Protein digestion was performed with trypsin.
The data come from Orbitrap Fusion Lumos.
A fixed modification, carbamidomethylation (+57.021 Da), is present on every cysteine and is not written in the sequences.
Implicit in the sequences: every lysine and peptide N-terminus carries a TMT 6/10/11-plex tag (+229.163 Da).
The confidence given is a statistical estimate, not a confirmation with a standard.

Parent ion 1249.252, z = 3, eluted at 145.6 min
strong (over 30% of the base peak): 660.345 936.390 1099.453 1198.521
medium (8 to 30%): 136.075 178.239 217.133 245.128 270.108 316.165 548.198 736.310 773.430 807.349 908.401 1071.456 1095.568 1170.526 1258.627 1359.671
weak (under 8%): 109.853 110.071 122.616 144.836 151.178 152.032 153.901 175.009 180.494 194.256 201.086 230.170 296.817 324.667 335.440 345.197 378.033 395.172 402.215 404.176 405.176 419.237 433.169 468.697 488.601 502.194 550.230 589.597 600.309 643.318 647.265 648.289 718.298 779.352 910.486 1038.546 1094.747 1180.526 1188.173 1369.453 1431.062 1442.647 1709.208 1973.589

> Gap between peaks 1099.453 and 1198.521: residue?
The spacing of 99.068 matches valine (V), whose residue mass is 99.068.

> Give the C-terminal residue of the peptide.
It is arginine (R).

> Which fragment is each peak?
y3 at 419.237; y6 at 660.345; y7 at 773.430; y8 at 910.486; y10 at 1038.546; y11 at 1095.568; y12 at 1258.627; y13 at 1359.671; b1 at 345.197; b2 at 402.215; b5 at 736.310; b6 at 807.349; b7 at 936.390; b8 at 1099.453; b9 at 1198.521; b11 at 1442.647; y4-NH3 2+ at 245.128; y6-NH3 at 643.318; b5-H2O at 718.298; a6 at 779.352; a7 at 908.401; a8 at 1071.456; a9 at 1170.526; internal AE at 201.086; internal PGD at 270.108; internal PFA at 316.165; internal PGDY at 433.169; internal PGDYD at 548.198; internal PGDYDV at 647.265; Imm-H at 110.071; Imm-Y at 136.075; tag ion at 230.170

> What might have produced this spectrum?
DGSCSAEYVPFAPGDYDVNITYGGAHIPGSPFR
Confidence: confident, 99%
Next best: none close

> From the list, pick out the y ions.
y3, y6, y7, y8, y10, y11, y12 and y13.